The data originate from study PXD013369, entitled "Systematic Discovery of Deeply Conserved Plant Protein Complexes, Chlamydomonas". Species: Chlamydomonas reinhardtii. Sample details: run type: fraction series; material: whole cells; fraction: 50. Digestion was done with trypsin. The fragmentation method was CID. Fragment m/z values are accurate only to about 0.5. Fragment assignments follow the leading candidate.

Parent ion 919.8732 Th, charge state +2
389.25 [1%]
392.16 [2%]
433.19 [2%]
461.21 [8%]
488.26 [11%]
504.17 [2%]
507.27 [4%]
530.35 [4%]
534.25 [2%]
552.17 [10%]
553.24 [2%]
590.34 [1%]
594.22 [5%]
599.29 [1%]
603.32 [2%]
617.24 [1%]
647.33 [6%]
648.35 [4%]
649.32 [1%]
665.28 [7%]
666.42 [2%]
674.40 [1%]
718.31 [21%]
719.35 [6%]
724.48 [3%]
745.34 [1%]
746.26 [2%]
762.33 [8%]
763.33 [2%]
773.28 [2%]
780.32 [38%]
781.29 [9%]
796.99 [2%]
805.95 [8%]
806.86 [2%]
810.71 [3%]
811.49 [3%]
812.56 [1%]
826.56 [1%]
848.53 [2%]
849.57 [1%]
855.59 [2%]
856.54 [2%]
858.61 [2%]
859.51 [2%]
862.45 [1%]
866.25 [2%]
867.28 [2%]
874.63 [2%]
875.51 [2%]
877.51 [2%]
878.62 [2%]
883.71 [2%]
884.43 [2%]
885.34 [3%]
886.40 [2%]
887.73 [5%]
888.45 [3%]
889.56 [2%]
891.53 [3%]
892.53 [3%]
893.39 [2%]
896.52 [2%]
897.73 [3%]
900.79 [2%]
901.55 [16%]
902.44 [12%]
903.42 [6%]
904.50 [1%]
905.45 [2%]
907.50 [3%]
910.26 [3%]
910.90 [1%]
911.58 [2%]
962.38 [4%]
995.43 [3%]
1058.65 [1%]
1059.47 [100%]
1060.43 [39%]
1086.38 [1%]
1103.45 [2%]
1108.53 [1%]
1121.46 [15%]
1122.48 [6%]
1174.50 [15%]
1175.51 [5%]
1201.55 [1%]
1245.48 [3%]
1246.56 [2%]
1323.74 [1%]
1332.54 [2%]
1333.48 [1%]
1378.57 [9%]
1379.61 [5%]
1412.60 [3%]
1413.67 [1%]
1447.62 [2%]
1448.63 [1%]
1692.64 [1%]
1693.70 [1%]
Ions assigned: 461.21 -> y(4); 718.31 -> y(6); 962.38 -> y(8); 1059.47 -> y(9); 530.35 -> y(9)++; 1174.50 -> y(10); 1245.48 -> y(11); 1332.54 -> y(12); 724.48 -> y(13)++; 805.95 -> y(14)++; 507.27 -> b(4); 594.22 -> b(5); 665.28 -> b(6); 780.32 -> b(7); 877.51 -> b(8); 1121.46 -> b(10); 1378.57 -> b(12); 647.33 -> b(6)-H2O; 762.33 -> b(7)-H2O; 666.42 -> b(6) M+1; 719.35 -> y(6) M+1; 781.29 -> b(7) M+1; 1060.43 -> y(9) M+1; 1122.48 -> b(10) M+1; 1175.51 -> y(10) M+1; 1246.56 -> y(11) M+1; 1333.48 -> y(12) M+1; 1379.61 -> b(12) M+1
Likeliest peptide: DIYDSADPPM[Oxidation]PC[Carbamidomethyl]PGC[Carbamidomethyl]K
P(correct): 0.99
Alternatives: nothing close
Mods: oxidation on M10, carbamidomethylation on C12 and carbamidomethylation on C15; Theoretical neutral mass: 1837.7321 Da; Mass error: -0.1 ppm; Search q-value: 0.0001; From protein: Copper-containing nitrite reductase (CHLRE_08g360550v5, A0A2K3DGH0); Location: 550-565; Order not shown by the fragments: D1-I2, P9-M10, P11-C12, P13-K16